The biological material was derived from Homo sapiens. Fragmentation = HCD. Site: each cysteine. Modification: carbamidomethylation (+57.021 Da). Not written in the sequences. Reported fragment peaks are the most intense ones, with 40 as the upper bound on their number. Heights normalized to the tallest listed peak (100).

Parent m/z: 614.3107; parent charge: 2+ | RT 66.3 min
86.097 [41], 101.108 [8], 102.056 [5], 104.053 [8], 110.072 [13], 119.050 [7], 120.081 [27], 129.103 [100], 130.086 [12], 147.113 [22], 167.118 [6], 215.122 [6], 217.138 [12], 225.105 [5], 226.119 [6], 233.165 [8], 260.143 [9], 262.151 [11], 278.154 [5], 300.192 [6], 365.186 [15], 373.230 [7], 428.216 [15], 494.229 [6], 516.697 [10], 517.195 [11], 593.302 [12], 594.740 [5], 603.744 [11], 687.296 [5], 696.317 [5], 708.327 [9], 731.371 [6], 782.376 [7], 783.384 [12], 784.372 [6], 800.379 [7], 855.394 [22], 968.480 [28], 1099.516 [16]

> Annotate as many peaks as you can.
immonium L/I 86.097 | a1 101.108 | immonium E 102.056 | immonium M 104.053 | immonium F 120.081 | y1-H2O 129.103 | y1-NH3 130.086 | y1 147.113 | b2 260.143 | y2 278.154 | y3 365.186 | b3 373.230 | y4 494.229 | y5 593.302 | y6 708.327 | y7 855.394 | y8 968.480 | y9 1099.516

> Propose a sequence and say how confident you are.
KMIFDVESMK
Reliability: high

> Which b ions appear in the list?
b2 and b3.

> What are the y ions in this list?
y1, y2, y3, y4, y5, y6, y7, y8 and y9.